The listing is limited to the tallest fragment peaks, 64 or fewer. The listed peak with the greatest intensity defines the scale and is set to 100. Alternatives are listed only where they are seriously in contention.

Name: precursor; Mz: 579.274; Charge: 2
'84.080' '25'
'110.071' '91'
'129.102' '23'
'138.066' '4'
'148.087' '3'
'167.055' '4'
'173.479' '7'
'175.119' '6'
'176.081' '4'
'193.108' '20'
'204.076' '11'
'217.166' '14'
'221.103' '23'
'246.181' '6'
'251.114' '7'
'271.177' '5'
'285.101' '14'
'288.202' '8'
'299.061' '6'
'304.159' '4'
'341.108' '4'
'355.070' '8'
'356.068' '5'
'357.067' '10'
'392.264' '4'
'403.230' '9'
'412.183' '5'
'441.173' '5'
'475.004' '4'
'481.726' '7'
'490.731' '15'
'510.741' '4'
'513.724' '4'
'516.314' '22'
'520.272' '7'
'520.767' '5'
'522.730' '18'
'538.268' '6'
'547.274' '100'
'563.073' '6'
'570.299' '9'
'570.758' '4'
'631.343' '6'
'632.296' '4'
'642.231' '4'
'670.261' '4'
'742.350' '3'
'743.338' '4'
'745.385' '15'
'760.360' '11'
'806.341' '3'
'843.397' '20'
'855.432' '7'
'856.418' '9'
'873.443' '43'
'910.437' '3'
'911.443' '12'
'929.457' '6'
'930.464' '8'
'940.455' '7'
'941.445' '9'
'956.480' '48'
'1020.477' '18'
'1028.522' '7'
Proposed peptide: HM[Oxidation]QNDVERL
How sure: confident, 99%
Modifications: oxidation on M2 | Molecular formula: C46H76N16O17S | Calculated mass: 1156.5295 Da | Cleavages seen: 7 of 8 | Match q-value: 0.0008 | Protein match: Lysine-specific demethylase PHF2 (PHF2, O75151) | Residues: 581-589 | Protein's organism: Homo sapiens | Neutral mass: 1156.533 Da | Order not fixed by the main ion series: V6-E7
Fragment matches: 110.071 [immonium H], 221.103 [b2-CH4SO], 271.177 [y2-NH3], 285.101 [b2], 288.202 [y2], 510.741 [y8^2], 513.724 [b8^2], 516.314 [y4], 547.274 [precursor-CH4SO^2], 570.758 [precursor-NH3^2], 631.343 [y5], 642.231 [b5], 745.385 [y6], 806.341 [b7-CH4SO], 855.432 [y7-H2O], 856.418 [y7-NH3], 873.443 [y7], 956.480 [y8-CH4SO], 1020.477 [y8]

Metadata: The sample analysed here came from Homo sapiens. Conditions of this sample: run type: fraction series; strain: SK-N-MC expressing HLA-A*02:01; material: cells; health: Ewing sarcoma; treatment: interferon gamma; dose: 100 IU/mL; time: 24 h; extract: HLA class I peptides (bb7.2 immunoprecipitation); fraction: 4. Digestion enzyme: none used. Spectra were recorded on Orbitrap Fusion using HCD fragmentation.